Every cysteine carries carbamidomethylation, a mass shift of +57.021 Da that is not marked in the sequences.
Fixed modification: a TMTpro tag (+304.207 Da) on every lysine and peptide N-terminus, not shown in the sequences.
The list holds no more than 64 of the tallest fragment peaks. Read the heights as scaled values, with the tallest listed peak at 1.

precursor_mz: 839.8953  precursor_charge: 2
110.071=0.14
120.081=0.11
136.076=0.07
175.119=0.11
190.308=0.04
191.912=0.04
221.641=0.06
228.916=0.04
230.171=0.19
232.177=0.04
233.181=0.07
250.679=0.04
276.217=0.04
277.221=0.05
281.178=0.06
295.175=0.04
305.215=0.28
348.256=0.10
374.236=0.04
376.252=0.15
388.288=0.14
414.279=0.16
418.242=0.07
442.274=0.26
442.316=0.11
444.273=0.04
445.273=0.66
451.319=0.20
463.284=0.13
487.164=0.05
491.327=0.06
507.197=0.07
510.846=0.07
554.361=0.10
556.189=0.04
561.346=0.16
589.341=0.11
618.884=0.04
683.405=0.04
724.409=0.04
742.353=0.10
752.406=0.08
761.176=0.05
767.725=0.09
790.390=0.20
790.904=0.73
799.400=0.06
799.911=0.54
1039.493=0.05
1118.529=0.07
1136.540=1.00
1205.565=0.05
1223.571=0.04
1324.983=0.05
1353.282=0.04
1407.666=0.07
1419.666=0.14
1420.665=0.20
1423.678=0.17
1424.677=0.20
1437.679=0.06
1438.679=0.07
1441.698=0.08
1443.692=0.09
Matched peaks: {"Imm-Y": 136.08, "y1+": 175.12, "cleaved tag": 305.22, "a1+": 348.26, "b1+": 376.25, "b2-H3PO4+": 445.27, "y6+": 742.35, "b5-H2O+": 790.39, "precursor-H3PO4++": 790.90, "y9+": 1039.49, "y10-H2O+": 1118.53, "y10+": 1136.54, "y11-H3PO4+": 1205.57}
Call: AS(+79.97)PPAESMSVYR, probability 90%
Molecular formula: C63[13C]7H113N16[15N]2O25PS | Precursor mass error: +0.1 ppm | Intensity explained: 42% | Bonds covered: 5 of 11 | Protein: Protein TANC2 (Tanc2, A2A690) | Protein positions: 1548-1559 | Protein's organism: Mus musculus | Observed mass: 1677.776 Da

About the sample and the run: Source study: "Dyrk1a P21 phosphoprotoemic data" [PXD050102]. The sample was taken from Mus musculus. Sample details: material: whole brain; time: postnatal day 21; extract: phosphopeptide immunoaffinity enrichment. The protein sample was treated with trypsin for digestion. The spectra come from Orbitrap Fusion, and fragmentation was by HCD.